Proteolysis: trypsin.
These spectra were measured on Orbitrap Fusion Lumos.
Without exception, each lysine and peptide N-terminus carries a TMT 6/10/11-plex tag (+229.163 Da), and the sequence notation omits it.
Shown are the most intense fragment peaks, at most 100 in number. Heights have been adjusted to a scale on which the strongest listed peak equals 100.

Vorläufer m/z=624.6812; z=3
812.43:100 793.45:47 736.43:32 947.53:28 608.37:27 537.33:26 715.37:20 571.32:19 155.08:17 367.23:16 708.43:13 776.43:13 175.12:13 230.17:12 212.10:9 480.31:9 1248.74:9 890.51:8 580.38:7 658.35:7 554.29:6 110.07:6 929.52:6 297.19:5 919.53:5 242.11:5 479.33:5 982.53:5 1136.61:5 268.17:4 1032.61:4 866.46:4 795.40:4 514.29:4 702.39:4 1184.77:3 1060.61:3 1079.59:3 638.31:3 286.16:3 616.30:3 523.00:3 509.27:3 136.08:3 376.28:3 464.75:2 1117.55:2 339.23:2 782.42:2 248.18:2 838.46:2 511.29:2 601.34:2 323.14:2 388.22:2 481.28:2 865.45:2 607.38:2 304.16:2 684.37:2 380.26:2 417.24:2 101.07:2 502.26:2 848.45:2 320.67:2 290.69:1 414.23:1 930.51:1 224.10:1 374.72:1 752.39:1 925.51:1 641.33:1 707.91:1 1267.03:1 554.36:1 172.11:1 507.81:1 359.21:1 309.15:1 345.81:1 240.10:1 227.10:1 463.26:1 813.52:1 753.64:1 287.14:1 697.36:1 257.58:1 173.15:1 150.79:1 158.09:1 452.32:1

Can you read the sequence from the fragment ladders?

The precursor at m/z 624.6812 with charge 3+ has a neutral mass of 1871.022 Da.

We read the y series from the C-terminus, starting from water plus a proton (19.018):
y1 175.12: +156.10 = R
y2 304.16: +129.04 = E
y3 417.24: +113.08 = L/I
y5 571.32: +154.08 = perhaps G + P (order unknown)
y6 658.35: +87.03 = S
y7 715.37: +57.02 = G
y8 812.43: +97.06 = P
y9 925.51: +113.08 = L/I
y10 982.53: +57.02 = G
y11 1079.59: +97.06 = P
y12 1136.61: +57.02 = G
The whole peptide (MH+) lies 735.42 above the last y ion, matching a gap (residues unknown)

b ions read from the N-terminal end; the starting point is a proton (1.007):
b1 367.23: +366.22 = H with the terminal +229.16
b2 480.31: +113.08 = L/I
b3 537.33: +57.02 = G
b4 608.37: +71.04 = A
b5 736.43: +128.06 = Q
b6 793.45: +57.02 = G
b7 890.51: +97.06 = P
b8 947.53: +57.02 = G
b9 1060.61: +113.08 = L/I

From these steps alone: HLGAQGPGLPGS<gap 154.08>LER. L is written for L/I.

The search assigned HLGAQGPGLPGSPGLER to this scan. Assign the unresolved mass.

PG weighs 154.074, for the gap of 154.08.
The peptide's calculated mass is 1871.022 Da.

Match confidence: almost certain
Peak annotations: [(101.07, "Q immonium"), (110.07, "H immonium"), (155.08, "internal GP"), (158.09, "y1-NH3"), (175.12, "y1"), (212.10, "internal GPG"), (224.10, "internal PGS-H2O"), (230.17, "tag ion"), (242.11, "internal PGS"), (268.17, "internal PGL"), (286.16, "y5++"), (287.14, "y2-NH3"), (304.16, "y2"), (320.67, "y6-H2O++"), (339.23, "a1"), (367.23, "b1"), (388.22, "b6-H2O++"), (417.24, "y3"), (452.32, "a2"), (463.26, "y9++"), (480.31, "b2"), (509.27, "internal PGLPGS"), (537.33, "b3"), (554.29, "y5-NH3"), (571.32, "y5"), (580.38, "a4"), (608.37, "b4"), (658.35, "y6"), (697.36, "y7-H2O"), (708.43, "a5"), (715.37, "y7"), (736.43, "b5"), (776.43, "b6-NH3"), (793.45, "b6"), (795.40, "y8-NH3"), (812.43, "y8"), (890.51, "b7"), (919.53, "a8"), (925.51, "y9"), (929.52, "b8-H2O"), (930.51, "b8-NH3"), (947.53, "b8"), (982.53, "y10"), (1032.61, "a9"), (1060.61, "b9"), (1079.59, "y11"), (1136.61, "y12")]